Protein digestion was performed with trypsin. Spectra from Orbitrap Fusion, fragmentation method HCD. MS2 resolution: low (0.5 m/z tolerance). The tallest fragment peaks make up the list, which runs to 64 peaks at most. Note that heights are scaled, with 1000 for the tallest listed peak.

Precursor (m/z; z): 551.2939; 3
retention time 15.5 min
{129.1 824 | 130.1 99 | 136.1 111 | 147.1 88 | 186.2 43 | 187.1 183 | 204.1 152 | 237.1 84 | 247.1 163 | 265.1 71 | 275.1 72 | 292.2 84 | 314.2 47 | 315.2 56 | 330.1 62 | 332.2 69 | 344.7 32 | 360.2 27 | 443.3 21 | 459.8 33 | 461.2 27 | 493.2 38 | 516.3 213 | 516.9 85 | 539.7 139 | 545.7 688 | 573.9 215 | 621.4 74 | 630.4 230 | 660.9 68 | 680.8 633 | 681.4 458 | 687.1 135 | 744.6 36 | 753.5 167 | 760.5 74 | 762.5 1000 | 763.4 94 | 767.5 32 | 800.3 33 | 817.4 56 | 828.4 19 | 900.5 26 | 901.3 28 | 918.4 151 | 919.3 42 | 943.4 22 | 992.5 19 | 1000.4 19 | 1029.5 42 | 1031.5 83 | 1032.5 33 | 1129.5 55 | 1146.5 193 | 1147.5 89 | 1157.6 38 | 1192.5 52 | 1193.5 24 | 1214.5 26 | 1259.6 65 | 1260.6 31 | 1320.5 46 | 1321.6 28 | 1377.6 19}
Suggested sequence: KYTIDLTERAEQGK (99%)
Modifications: none
Calculated mass: 1650.8577 Da
Precursor error: +1.3 ppm
Bond coverage: 11 of 13
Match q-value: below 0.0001
Order not fixed by the main ion series: E8-A10
Ions assigned:
y1: 147.1
y2: 204.1
y3: 332.2
y4: 461.2
y7: 817.4
y8: 918.4
y8(2+): 459.8
y9: 1031.5
y9(2+): 516.3
y10: 1146.5
y10(2+): 573.9
y11: 1259.6
y11(2+): 630.4
y12(2+): 680.8
y13(2+): 762.5
b2: 292.2
b11: 1320.5
b11(2+): 660.9
y1-H2O: 129.1
y2-H2O: 186.2
y2-NH3: 187.1
y3-H2O: 314.2
y3-NH3: 315.2
y4-H2O: 443.3
y7-NH3: 800.3
y8-H2O: 900.5
b2-NH3: 275.1
b13(2+) or y13-H2O(2+): 753.5
parent-H2O(3+): 545.7
imm Y: 136.1
y8+i: 919.3
y9+i: 1032.5
y10+i: 1147.5
y11+i: 1260.6
b11+i: 1321.6